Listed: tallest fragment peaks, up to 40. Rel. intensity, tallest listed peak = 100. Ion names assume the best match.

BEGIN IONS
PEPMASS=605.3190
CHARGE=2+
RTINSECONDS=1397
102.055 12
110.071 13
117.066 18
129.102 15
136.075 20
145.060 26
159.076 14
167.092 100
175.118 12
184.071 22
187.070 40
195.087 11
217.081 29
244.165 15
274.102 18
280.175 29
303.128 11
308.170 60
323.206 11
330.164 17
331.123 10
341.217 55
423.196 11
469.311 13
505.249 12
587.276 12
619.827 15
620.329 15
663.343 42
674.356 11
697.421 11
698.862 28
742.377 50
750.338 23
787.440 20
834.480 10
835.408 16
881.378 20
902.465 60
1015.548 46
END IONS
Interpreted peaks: 110.071 = imm. H | 167.092 = a1 | 175.118 = y1 | 280.175 = a2 | 308.170 = b2 | 423.196 = b3 | 674.356 = y6 | 787.440 = y7 | 902.465 = y8 | 1015.548 = y9
Best match: H[+57.0215]LDLSGNQLR
Assignment confidence: 0.80
Alternatives: [+57.0215]-HLDLSGNQLR, 0.05
Positional isomers that this scan does not fully resolve.
Species: Equus caballus

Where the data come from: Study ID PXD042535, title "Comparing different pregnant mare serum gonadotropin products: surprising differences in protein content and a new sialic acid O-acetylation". Sample: Equus caballus. The study compares the protein composition and the site-specific N-glycosylation of four commercial pregnant mare serum gonadotropin (equine chorionic gonadotropin) products by proteomics. Each product is one run, analysed for protein identification and glycopeptides. 50 µg of each product digested by modified FASP (3K MWCO filter, DTT reduction, iodoacetamide alkylation) with trypsin or GluC for 16 h, C18 ZipTip desalting; LC-MS/MS on Q Exactive. Digest: trypsin. Note that the instrument was Q Exactive.